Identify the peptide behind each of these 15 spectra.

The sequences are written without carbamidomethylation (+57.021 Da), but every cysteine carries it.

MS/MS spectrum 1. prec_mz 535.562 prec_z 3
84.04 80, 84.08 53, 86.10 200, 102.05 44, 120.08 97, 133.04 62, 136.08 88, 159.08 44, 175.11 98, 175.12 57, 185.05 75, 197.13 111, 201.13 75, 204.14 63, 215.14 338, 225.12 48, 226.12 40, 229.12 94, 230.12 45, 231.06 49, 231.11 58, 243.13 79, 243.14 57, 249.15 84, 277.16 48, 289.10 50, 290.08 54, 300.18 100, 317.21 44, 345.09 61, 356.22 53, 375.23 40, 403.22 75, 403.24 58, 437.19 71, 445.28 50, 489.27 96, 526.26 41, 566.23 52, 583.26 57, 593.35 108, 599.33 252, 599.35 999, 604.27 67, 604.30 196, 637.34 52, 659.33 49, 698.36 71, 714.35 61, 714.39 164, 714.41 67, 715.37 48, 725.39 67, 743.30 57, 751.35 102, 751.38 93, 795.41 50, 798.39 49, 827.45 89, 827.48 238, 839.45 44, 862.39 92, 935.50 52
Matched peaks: y4 at 489.27 | y5 at 604.30 | y6 at 751.35 | b2 at 277.16 | b3 at 437.19 | b4 at 566.23 | y7-NH3 at 862.39 | Imm-E-H2O at 84.04 | Imm-L/I at 86.10 | Imm-F at 120.08 | Imm-C(cam) at 133.04 | Imm-Y at 136.08
ID: YLCECQFDDNLK (high)

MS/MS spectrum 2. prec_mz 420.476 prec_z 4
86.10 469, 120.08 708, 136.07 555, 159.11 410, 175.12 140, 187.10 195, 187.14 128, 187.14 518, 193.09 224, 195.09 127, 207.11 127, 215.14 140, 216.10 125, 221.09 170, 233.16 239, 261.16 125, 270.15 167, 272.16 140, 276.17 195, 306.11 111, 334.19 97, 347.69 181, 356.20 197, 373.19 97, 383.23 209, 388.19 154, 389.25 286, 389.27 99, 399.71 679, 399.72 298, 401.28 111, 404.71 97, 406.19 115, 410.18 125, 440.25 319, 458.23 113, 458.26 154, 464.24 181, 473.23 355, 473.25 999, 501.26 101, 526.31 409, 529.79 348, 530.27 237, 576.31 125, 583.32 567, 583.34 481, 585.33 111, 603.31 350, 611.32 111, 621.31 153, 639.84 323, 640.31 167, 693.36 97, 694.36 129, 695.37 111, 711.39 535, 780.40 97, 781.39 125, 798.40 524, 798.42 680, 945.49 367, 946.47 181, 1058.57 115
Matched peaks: y1 at 175.12 | y2 at 276.17 | y3 at 389.25 | y4 at 526.31 | y5 at 583.34 | y6 at 711.39 | y6 2+ at 356.20 | y7 at 798.42 | y7 2+ at 399.72 | y8 at 945.49 | y8 2+ at 473.25 | y9 at 1058.57 | y9 2+ at 529.79 | y10 2+ at 611.32 | y11 2+ at 639.84 | b2 at 187.10 | b5 at 458.26 | y6-NH3 at 694.36 | y6-NH3 2+ at 347.69 | y7-H2O at 780.40 | y7-NH3 at 781.39 | y8-H2O 2+ at 464.24 | b3-H2O at 270.15 | b4-H2O at 383.23 | b5-H2O at 440.25 | b6-H2O at 603.31 | b13-H2O 2+ at 693.36 | int(TL-CO) at 187.14 | int(GH) at 195.09 | int(TL) at 215.14 | int(SQ) at 216.10 | int(GY) at 221.09 | int(LF-CO) at 233.16 | int(LF) at 261.16 | int(TLG) at 272.16 | int(SQGH) at 410.18 | Imm-L/I at 86.10 | Imm-F at 120.08 | Imm-Y at 136.07
ID: SVTLGYLFSQGHLTR (high)

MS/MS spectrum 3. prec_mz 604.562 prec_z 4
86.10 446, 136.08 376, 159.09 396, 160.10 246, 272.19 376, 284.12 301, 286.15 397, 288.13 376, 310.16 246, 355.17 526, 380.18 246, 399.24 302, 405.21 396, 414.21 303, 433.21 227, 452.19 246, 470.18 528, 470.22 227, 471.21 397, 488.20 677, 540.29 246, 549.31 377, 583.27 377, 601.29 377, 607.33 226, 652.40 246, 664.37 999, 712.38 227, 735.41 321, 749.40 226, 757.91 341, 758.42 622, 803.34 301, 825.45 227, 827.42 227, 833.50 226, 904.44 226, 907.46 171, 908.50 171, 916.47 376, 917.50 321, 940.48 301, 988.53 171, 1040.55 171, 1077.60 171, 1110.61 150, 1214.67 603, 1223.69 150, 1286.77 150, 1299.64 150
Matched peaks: y10 at 1214.67 | y11 2+ at 664.37 | b5 at 488.20 | b6 at 601.29 | b8 at 803.34 | b3-H2O at 284.12 | b4-H2O at 355.17 | b6-H2O at 583.27 | int(VWL) at 399.24 | Imm-L/I at 86.10 | Imm-Y at 136.08
ID: EATADISDVWLNLAHIYVEQK (fairly high)

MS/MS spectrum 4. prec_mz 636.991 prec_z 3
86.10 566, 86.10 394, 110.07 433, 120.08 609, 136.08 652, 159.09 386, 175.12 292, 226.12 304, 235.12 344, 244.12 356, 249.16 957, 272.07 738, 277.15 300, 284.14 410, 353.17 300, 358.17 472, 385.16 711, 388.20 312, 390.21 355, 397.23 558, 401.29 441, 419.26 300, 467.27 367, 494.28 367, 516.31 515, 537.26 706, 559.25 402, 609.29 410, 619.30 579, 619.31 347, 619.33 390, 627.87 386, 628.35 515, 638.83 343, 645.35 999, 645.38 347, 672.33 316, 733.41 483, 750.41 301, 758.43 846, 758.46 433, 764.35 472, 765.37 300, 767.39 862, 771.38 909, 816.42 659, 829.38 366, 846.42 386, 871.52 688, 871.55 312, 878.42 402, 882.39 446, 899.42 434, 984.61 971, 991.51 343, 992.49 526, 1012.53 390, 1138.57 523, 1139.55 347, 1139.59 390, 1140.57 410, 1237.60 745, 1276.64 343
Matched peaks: y4 at 537.26 | y6 at 771.38 | y7 at 899.42 | y8 at 1012.53 | y9 at 1140.57 | y10 at 1237.60 | y10 2+ at 619.31 | b5 at 559.25 | b6 at 672.33 | b10 at 1138.57 | y7-NH3 at 882.39 | int(PWIP) at 494.28 | Imm-L/I at 86.10 | Imm-F at 120.08 | Imm-Y at 136.08 | Imm-W at 159.09
ID: STSPWIPQLQYAFQDK (fairly high)

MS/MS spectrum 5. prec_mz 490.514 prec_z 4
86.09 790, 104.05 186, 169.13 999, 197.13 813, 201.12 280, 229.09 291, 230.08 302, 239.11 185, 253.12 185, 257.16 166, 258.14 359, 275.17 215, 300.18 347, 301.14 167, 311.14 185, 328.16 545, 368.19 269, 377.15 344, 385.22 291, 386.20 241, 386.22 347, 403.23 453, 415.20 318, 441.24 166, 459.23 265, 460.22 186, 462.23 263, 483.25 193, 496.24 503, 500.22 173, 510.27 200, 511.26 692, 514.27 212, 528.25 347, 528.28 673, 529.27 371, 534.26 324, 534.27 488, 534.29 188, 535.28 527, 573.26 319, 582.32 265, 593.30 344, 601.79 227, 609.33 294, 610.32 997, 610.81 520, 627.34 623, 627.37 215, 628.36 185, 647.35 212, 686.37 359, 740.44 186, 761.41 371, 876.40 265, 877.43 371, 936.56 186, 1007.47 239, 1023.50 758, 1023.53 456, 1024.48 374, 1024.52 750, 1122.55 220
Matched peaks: y2 at 275.17 | y3 at 403.23 | y4 at 534.27 | y5 at 647.35 | y8 at 1023.50 | y9 at 1122.55 | y10 2+ at 610.32 | b2 at 201.12 | b5 at 528.28 | b6 at 627.34 | b7 at 740.44 | b9 at 936.56 | y2-NH3 at 258.14 | y3-H2O at 385.22 | y3-NH3 at 386.20 | y10-NH3 2+ at 601.79 | b5-H2O at 510.27 | b5-NH3 at 511.26 | b6-H2O at 609.33 | int(VNN) at 328.16 | int(FDN) at 377.15 | int(SVNN) at 415.20 | int(NNVL) at 441.24 | Imm-L/I at 86.09 | Imm-M at 104.05
ID: ISVNNVLPVFDNLMQQK (high)

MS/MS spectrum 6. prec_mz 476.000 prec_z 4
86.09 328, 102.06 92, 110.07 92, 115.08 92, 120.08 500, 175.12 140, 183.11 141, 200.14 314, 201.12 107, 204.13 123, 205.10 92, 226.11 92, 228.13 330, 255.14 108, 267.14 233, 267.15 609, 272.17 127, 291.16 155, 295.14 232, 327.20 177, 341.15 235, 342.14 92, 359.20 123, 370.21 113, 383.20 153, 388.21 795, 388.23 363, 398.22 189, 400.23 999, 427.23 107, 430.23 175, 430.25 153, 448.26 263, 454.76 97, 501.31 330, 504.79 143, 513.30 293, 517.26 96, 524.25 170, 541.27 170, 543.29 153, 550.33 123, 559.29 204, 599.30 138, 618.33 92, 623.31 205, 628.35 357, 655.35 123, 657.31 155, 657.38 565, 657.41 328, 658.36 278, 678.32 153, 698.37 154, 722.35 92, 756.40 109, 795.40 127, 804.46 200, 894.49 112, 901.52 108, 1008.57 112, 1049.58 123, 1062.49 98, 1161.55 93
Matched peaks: y1 at 175.12 | y3 at 400.23 | y5 at 628.35 | y6 at 756.40 | y7 2+ at 427.23 | b2 at 228.13 | b3 at 327.20 | y3-NH3 at 383.20 | a2 at 200.14 | Imm-L/I at 86.09 | Imm-H at 110.07
ID: NLVTGDHIPTPQDLPQR (fairly high)

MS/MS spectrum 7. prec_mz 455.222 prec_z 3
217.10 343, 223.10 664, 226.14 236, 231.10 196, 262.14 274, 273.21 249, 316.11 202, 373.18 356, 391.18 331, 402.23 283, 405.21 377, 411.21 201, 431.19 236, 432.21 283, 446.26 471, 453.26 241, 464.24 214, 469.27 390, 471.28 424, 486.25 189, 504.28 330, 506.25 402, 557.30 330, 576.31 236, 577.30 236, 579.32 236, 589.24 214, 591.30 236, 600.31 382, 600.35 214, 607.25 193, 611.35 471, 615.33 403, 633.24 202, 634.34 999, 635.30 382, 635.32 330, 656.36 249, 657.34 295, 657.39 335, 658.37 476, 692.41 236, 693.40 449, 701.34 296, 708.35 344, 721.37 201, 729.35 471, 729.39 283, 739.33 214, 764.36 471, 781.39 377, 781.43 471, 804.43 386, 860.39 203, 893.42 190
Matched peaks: y2 at 262.14 | y3 at 391.18 | y5 at 635.30 | y6 at 764.36 | b4 at 471.28 | b5 at 600.31 | b6 at 729.35 | b7 at 860.39 | b4-H2O at 453.26
ID: RVQSEEMLEDK (high)

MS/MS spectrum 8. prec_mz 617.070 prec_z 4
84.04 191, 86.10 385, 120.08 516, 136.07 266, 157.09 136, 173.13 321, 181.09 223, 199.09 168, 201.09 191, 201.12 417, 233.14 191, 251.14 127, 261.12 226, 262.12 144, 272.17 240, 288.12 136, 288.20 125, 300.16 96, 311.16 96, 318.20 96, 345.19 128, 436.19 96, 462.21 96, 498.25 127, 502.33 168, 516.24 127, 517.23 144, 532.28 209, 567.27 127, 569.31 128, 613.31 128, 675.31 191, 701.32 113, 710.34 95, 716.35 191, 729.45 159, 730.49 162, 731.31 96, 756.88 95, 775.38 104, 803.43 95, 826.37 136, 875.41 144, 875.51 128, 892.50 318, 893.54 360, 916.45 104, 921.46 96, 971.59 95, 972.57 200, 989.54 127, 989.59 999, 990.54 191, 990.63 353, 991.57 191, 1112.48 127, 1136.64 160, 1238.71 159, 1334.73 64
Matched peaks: y2 at 288.20 | y4 at 502.33 | y6 at 729.45 | y7 at 892.50 | y8 at 989.59 | y9 at 1136.64 | y11 at 1334.73 | b2 at 201.12 | b7 at 716.35 | y7-NH3 at 875.51 | a2 at 173.13 | int(AES) at 288.12 | Imm-E-H2O at 84.04 | Imm-L/I at 86.10 | Imm-F at 120.08 | Imm-Y at 136.07
ID: SLAESLDQAESPTFPYLNTLLR (fairly high)

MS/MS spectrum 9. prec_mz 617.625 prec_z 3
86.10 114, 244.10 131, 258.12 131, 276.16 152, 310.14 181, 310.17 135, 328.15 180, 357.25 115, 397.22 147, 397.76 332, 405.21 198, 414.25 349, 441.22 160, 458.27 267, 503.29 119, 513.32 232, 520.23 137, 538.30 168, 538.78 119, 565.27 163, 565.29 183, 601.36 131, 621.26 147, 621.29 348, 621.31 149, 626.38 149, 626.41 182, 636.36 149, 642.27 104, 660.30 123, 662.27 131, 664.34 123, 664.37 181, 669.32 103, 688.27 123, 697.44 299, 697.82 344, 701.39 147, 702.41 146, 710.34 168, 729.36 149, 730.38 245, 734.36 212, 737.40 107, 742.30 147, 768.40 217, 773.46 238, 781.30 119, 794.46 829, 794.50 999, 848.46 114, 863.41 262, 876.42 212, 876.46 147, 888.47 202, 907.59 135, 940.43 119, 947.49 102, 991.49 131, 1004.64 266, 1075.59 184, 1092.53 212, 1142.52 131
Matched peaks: y2 at 276.16 | y3 at 405.21 | y4 at 520.23 | y5 at 621.29 | y6 at 734.36 | y7 at 863.41 | y9 at 1092.53 | b6-H2O at 642.27 | Imm-L/I at 86.10
ID: SLDTNEVTQEITDETR (fairly high)

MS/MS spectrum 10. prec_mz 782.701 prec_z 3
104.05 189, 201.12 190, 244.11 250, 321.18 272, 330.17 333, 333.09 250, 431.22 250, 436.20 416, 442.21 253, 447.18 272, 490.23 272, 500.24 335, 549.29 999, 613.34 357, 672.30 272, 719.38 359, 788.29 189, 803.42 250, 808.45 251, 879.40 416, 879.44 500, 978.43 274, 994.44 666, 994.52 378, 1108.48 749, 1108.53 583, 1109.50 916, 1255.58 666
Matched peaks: y3 at 321.18 | y4 at 436.20 | y5 at 549.29 | y7 at 719.38 | y8 at 879.44 | y9 at 994.44 | y10 at 1108.48 | y11 at 1255.58 | b9 at 978.43 | int(SEL) at 330.17 | Imm-M at 104.05
ID: MSTSELISELFNDCGLLDSSK (fairly high)

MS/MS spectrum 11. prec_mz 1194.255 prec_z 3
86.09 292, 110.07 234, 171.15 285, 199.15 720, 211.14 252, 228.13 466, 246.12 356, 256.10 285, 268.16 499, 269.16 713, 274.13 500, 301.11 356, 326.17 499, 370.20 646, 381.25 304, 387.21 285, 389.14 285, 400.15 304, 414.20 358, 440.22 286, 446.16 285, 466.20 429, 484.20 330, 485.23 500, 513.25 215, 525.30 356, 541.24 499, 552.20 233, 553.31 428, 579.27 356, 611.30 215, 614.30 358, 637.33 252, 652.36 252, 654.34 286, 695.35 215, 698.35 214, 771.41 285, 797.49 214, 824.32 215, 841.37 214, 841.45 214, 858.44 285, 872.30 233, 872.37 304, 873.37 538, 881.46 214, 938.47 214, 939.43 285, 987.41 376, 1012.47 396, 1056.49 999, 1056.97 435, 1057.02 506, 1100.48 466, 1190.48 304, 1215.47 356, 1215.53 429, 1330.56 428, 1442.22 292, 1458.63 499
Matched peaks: y2 at 269.16 | y4 at 485.23 | y7 at 872.37 | y8 at 987.41 | y9 at 1100.48 | y12 at 1458.63 | y18 2+ at 1056.49 | b2 at 199.15 | b3-H2O at 268.16 | b4-H2O at 381.25 | a2 at 171.15 | int(NGE) at 301.11 | int(SWI) at 387.21 | int(LNGE) at 414.20 | int(PLDN) at 440.22
ID: VVSLNGELGDSWIVPLDNLTKDDLDEEEDTHL (fairly high)

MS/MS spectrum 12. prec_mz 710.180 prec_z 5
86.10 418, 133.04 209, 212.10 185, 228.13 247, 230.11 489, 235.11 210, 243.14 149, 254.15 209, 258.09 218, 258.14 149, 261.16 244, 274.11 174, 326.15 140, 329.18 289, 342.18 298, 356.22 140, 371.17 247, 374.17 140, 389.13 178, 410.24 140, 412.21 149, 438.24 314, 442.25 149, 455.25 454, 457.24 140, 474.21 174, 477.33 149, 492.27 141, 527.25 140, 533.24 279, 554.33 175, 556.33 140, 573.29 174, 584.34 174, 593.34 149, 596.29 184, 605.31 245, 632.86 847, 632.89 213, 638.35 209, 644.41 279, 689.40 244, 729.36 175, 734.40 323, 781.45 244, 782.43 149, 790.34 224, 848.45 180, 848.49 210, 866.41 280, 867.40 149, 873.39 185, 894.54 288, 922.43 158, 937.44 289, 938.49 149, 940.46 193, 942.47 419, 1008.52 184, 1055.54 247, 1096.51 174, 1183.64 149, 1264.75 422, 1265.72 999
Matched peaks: y6 at 644.41 | y7 at 781.45 | y7 3+ at 261.16 | y8 at 894.54 | y11 2+ at 632.86 | y12 2+ at 689.40 | y15 2+ at 848.45 | b3 at 228.13 | b4 at 342.18 | b5 at 455.25 | b6 at 554.33 | b10 at 942.47 | b11 at 1055.54 | b5-NH3 at 438.24 | b7-NH3 at 638.35 | int(VTG) at 258.14 | int(LPC) at 371.17 | int(TGDD) at 389.13 | int(QTQV) at 457.24 | int(PCLLHL) at 734.40 | Imm-L/I at 86.10
ID: AVGNIVTGDDIQTQVILNCSALPCLLHLLSSPK (fairly high)

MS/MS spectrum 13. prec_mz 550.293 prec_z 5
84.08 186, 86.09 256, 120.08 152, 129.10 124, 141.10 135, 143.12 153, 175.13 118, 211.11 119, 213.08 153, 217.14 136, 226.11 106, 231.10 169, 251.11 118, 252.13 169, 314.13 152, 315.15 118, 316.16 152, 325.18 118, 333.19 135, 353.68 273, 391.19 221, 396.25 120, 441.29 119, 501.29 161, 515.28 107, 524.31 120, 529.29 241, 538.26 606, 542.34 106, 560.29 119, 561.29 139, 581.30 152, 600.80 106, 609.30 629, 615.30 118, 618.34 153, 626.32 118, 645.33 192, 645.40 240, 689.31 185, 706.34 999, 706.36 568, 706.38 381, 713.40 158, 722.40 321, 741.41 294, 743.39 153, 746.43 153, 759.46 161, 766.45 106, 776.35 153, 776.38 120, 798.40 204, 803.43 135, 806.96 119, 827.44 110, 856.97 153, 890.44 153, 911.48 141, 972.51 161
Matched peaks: y3 at 391.19 | y4 at 538.26 | y5 at 609.30 | y6 at 706.36 | y6 2+ at 353.68 | b4 at 441.29 | b13 2+ at 722.40 | b16 2+ at 856.97 | b5-H2O at 524.31 | b13-H2O 2+ at 713.40 | Imm-L/I at 86.09
ID: KVNVTVDYIRPASPATETVPAFSER (fairly high)

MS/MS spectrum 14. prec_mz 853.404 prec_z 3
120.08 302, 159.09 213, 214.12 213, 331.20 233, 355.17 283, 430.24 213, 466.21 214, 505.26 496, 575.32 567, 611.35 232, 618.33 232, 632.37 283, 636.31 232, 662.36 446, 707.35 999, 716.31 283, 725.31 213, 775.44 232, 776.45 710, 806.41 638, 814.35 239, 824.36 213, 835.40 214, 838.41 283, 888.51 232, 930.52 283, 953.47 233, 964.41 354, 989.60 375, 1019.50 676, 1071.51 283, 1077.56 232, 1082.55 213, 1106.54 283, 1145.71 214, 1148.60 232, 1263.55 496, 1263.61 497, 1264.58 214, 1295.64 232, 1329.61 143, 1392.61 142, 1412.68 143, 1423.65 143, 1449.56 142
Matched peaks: y5 at 505.26 | y6 at 636.31 | y7 at 707.35 | y8 at 806.41 | y10 at 1019.50 | y12 at 1295.64 | b8 at 964.41 | b10 at 1263.61 | b11-H2O at 1392.61 | Imm-F at 120.08 | Imm-W at 159.09
ID: EGDDRPFFWLFENVVAMGVSDK (fairly high)

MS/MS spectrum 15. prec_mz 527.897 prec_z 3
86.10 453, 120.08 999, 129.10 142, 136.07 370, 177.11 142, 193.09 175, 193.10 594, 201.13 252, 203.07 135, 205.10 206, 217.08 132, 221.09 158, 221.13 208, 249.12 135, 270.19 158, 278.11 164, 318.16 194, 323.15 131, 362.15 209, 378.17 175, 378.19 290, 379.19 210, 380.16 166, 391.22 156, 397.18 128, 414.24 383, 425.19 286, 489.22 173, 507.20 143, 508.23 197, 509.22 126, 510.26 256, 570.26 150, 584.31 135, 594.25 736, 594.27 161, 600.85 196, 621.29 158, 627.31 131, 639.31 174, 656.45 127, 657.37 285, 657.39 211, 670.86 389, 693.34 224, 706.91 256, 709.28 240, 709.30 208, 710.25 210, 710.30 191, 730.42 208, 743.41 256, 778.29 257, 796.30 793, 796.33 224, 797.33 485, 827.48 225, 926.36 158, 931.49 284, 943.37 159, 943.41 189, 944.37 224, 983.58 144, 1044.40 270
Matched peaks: y5 at 594.25 | y6 at 709.28 | y7 at 796.30 | y8 at 943.37 | b2 at 221.09 | b3 at 278.11 | b6 at 639.31 | y7-H2O at 778.29 | y10-H2O 2+ at 570.26 | b6-H2O at 621.29 | Imm-L/I at 86.10 | Imm-F at 120.08 | Imm-Y at 136.07
ID: GYGFITFSDSECAK (fairly high)

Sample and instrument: The sample analysed here came from Homo sapiens. Shotgun proteome profiling of a human induced pluripotent stem cell line using a long monolithic silica C18 column without prefractionation. Replicate injections were measured to build a protein database; no experimental comparison is designed. Protein digestion was performed with trypsin. MS used: TripleTOF 5600.